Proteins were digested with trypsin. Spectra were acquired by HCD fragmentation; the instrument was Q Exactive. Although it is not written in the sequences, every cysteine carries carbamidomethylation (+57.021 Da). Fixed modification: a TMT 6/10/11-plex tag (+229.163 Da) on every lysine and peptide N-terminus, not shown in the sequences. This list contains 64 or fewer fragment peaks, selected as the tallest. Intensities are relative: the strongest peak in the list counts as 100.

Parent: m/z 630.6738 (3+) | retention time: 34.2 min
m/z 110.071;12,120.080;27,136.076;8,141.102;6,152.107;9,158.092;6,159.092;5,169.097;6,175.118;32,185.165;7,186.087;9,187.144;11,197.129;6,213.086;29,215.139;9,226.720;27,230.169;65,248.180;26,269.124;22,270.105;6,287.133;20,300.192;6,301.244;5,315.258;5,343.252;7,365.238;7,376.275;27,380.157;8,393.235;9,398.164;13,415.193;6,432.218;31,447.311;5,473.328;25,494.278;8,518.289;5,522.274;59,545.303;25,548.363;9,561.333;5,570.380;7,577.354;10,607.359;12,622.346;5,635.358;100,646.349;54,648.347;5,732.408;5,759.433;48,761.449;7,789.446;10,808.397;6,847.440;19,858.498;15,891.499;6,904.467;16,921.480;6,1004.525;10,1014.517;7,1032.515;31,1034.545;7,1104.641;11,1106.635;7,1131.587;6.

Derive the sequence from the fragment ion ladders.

A precursor at m/z 630.6738 with charge 3+ means a neutral mass of 1889.000 Da.

y series read C-terminus first; origin at water plus a proton (19.018):
y1 175.118: +156.100 = R
y ion 432.218: +257.100 = perhaps A + W, or C(+57.02) + P, or E + Q (order unknown)
y ion 545.303: +113.085 = L/I
y ion 646.349: +101.046 = T
y ion 759.433: +113.084 = L/I
y ion 858.498: +99.065 = V
Spacing between the final y ion and MH+: 1031.51 = an open gap

With a proton (1.007) as the starting point, the b ladder from the N-terminus reads:
b1 393.235: +392.228 = Y with the terminal +229.16
b2 522.274: +129.039 = E
b3 635.358: +113.084 = L/I
b4 732.408: +97.050 = P
b5 847.440: +115.032 = D
b6 904.467: +57.027 = G
b7 1032.515: +128.048 = Q
b8 1131.587: +99.072 = V

Putting the steps together: YELPDGQVLTL[257.100 Da]R. This is not a full sequence. Mass does not tell L from I, so L stands for either.

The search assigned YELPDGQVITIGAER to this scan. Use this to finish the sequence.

GAE weighs 257.101, for the gap of 257.100.
Its calculated mass is 1889.010 Da, and the precursor gives 1889.000.

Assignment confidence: secure, 99%
Assignments:
635.358: b3+
230.169: whole tag
522.274: b2+
646.349: y6+
759.433: y7+
175.118: y1+
432.218: y4+
1032.515: b7+
213.086: int. PD
545.303: y5+
287.133: y2-NH3+
847.440: b5+
904.467: b6+
858.498: y8+
398.164: int. PDGQ
607.359: a3+
187.144: int. IT-CO
1004.525: a7+
215.139: int. IT
186.087: int. GQ
393.235: b1+
136.076: Y immonium
494.278: a2+
1014.517: b7-H2O+
365.238: a1+
415.193: y4-NH3+
197.129: int. IT-H2O
1131.587: b8+
158.092: y1-NH3+
270.105: int. PDG
732.408: b4+